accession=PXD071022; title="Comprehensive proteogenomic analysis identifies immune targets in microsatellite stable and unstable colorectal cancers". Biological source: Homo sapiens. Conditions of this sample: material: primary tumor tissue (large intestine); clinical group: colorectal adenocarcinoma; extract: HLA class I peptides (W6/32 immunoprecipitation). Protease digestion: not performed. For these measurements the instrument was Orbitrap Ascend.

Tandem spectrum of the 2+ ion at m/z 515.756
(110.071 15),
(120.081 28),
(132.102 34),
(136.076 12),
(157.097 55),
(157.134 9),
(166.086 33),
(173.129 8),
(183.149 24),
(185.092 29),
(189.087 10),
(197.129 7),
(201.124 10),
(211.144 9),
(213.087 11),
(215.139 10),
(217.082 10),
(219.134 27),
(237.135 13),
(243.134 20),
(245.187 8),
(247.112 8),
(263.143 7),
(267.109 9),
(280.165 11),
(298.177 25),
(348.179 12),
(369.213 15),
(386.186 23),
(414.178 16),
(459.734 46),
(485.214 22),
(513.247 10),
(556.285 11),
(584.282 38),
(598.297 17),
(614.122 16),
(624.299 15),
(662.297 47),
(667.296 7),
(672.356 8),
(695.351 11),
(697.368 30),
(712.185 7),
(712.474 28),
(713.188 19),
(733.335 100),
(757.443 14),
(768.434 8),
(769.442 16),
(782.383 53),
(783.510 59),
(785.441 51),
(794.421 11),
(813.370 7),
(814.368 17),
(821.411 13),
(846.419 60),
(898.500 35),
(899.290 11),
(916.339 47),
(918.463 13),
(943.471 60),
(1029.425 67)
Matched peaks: 386.186 -> y3 +HVM, 662.297 -> y5 +FE, 733.335 -> y6 +A, 846.419 -> y7 +L, 943.471 -> y8 +P, 185.092 -> b2 +SP, 298.177 -> b3 +L, 369.213 -> b4 +A, 782.383 -> b7 +FEH, 280.165 -> b3-H2O, 157.097 -> a2, 414.178 -> internal FEH, 485.214 -> internal AFEH, 513.247 -> internal FEHV, 695.351 -> internal PLAFEH, 110.071 -> immonium H, 120.081 -> immonium F
Suggested sequence: SPLAFEHVM (near certain)
Protein match: Sortilin-related receptor (SORL1, Q92673); Position in protein: 1829-1837; Species: Homo sapiens; Observed mass: 1029.497 Da; Stretches of unproven order: F5-E6, V8-M9